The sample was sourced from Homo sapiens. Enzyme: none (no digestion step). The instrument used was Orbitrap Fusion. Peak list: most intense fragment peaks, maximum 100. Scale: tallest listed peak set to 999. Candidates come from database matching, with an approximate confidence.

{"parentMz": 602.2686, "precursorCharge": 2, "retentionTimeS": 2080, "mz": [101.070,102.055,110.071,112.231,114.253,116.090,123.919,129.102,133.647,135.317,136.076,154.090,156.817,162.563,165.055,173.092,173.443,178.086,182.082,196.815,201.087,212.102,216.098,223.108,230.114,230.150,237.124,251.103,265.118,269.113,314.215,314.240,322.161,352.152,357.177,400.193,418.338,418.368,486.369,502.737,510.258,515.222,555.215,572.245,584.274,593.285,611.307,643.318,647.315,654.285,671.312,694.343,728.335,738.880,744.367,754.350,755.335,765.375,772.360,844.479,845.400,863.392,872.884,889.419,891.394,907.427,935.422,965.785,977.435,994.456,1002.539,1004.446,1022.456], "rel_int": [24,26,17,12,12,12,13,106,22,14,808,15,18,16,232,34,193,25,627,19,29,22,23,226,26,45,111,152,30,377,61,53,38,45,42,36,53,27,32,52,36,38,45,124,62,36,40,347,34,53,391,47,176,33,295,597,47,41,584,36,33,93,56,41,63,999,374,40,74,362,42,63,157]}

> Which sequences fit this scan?
NERDGVTYSY
Certainty: 0.99
Alternatives: none close

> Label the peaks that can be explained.
Imm-E	102.055
Imm-Y	136.076
y1	182.082
a2	216.098
TY-CO internal	237.124
y2-H2O	251.103
TY internal	265.118
y2	269.113
TYS internal	352.152
b3	400.193
b4	515.222
b5-NH3	555.215
b5	572.245
a6	643.318
b6-NH3	654.285
b6	671.312
a7	744.367
b7-H2O	754.350
b7-NH3	755.335
b7	772.360
a8	907.427
b8	935.422
a9	994.456
b9-H2O	1004.446
b9	1022.456

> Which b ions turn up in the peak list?
b3, b4, b5, b6, b7, b8 and b9.

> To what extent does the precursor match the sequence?
The error is +1.9 ppm, given a calculated m/z of 602.2675.